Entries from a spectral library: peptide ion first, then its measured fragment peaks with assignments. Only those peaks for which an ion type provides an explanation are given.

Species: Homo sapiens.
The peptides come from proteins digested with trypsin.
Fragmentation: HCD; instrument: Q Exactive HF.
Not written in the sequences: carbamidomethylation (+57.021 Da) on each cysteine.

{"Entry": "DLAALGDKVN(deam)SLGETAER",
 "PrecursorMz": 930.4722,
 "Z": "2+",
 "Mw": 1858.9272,
 "msms": {"157.134": [6, "LA-CO internal"], "175.119": [34, "y1"], "185.128": [8, "LA internal"], "201.123": [20, "a2"], "229.118": [41, "b2"], "244.127": [5, "DK internal"], "256.166": [6, "LAA internal"], "300.155": [82, "b3"], "357.177": [5, "ALGD internal"], "358.172": [5, "y3-NH3"], "371.192": [82, "b4"], "456.282": [9, "a5"], "476.243": [20, "y4"], "484.275": [18, "b5"], "513.301": [5, "a6"], "541.299": [7, "b6"], "587.286": [7, "y5-H2O"], "602.811": [12, "y11++"], "656.322": [10, "b7"], "662.312": [11, "y6"], "688.833": [14, "y13++"], "736.866": [5, "y14-NH3++"], "745.379": [17, "y14++"], "775.388": [9, "y7"], "780.891": [24, "y15++"], "816.414": [25, "y16++"], "862.426": [75, "y8"], "872.951": [11, "y17++"], "873.445": [16, "y17++ iso1"], "883.494": [27, "b9"], "921.461": [20, "precursor-H2O++"], "959.450": [6, "y9-H2O"], "977.453": [100, "y9"], "998.508": [35, "b10"], "1076.520": [58, "y10"], "1204.625": [27, "y11"], "1319.638": [14, "y12"], "1376.667": [50, "y13"], "1489.727": [13, "y14"], "1560.787": [7, "y15"]}}
ID confidence: confident

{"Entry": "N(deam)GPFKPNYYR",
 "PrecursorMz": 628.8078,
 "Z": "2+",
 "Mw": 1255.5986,
 "msms": {"120.078": [12, "F immonium"], "129.112": [5, "R immonium"], "136.073": [18, "Y immonium"], "145.059": [2, "a2"], "175.116": [15, "y1"], "217.133": [18, "PF-CO internal"], "226.153": [2, "KP internal"], "245.128": [10, "PF internal"], "252.098": [9, "b3-H2O"], "253.079": [2, "b3-NH3"], "270.109": [11, "b3"], "276.171": [5, "FK internal"], "302.149": [4, "GPF internal"], "338.179": [2, "y2"], "373.223": [9, "PFK internal"], "389.181": [12, "a4"], "417.173": [7, "b4"], "420.721": [5, "y6++"], "501.244": [2, "y3"], "542.783": [11, "y8++"], "545.270": [2, "b5"], "571.293": [21, "y9++"], "615.290": [2, "y4"], "619.801": [6, "precursor-H2O++"], "620.298": [10, "precursor-NH3++"], "695.319": [4, "y5-NH3"], "712.341": [100, "y5"], "840.435": [17, "y6"], "919.428": [2, "b8"], "987.508": [10, "y7"], "1084.558": [2, "y8"]}}
ID confidence: confident

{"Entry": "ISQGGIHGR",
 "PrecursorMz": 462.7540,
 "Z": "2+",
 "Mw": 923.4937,
 "msms": {"101.071": [41, "Q immonium"], "110.071": [67, "H immonium"], "112.087": [15, "R-NH3 immonium"], "157.109": [12, "y1-H2O"], "158.092": [14, "y1-NH3"], "173.129": [77, "a2"], "175.119": [100, "y1"], "201.123": [40, "b2"], "232.140": [18, "y2"], "354.184": [29, "y7-NH3++"], "369.200": [12, "y3"], "406.211": [17, "y8++"], "482.280": [17, "y4"], "596.326": [71, "y6"], "724.382": [34, "y7"], "811.418": [42, "y8"]}}
ID confidence: confident